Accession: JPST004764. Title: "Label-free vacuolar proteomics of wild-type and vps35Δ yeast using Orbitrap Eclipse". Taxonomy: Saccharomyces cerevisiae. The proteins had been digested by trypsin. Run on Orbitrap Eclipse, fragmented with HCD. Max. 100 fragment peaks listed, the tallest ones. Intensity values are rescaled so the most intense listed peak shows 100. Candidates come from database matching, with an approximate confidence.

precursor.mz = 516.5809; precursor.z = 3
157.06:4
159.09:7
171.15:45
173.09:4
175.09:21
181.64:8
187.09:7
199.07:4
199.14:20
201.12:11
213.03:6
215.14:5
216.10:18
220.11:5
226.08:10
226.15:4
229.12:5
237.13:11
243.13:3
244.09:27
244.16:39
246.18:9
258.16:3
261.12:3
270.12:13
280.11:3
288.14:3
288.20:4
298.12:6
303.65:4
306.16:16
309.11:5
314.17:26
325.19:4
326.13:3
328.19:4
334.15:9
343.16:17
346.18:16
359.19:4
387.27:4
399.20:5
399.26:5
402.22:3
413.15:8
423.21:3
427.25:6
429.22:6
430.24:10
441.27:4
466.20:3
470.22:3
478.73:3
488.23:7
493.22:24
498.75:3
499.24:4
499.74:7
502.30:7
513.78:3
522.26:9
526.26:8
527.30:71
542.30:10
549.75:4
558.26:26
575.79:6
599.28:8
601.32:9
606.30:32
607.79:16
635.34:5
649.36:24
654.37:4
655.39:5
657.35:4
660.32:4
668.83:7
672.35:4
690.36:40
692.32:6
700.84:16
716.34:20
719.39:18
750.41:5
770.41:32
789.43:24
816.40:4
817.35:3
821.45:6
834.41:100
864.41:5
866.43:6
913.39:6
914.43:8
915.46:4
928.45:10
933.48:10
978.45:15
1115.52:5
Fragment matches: 558.26 y9²⁺, 306.16 a2, 607.79 y10²⁺, 700.84 y11²⁺, 978.45 y8, 334.15 b2, 246.18 y2, 522.26 y4, 526.26 y9-CH4SO²⁺, 599.28 y10-NH3²⁺, 668.83 y11-CH4SO²⁺, 159.09 imm(W), 913.39 b7, 575.79 y10-CH4SO²⁺, 635.34 y5, 864.41 y7, 1115.52 y9, 549.75 y9-NH3²⁺
Candidates, best first:
1. FWVHNDNLM[Oxidation]EVK - 90%
Theoretical neutral mass: 1546.7238 Da; Mass error: -1.9 ppm; Cleavages seen: 8 of 11; Protein match: Vacuolar transporter chaperone complex subunit 2 (VTC2, P43585); Taxon: Saccharomyces cerevisiae; Order not fixed by the main ion series: D6-N7, M9-E10, V11-K12
Likely also present: VVDLLM[Oxidation]GGGR, 2+, precursor 516.78. Ions: 199.14 b2, 314.17 b3, 346.18 y4, 427.25 b4, 493.22 y5, 606.30 y6, 719.39 y7, 834.41 y8, 933.48 y9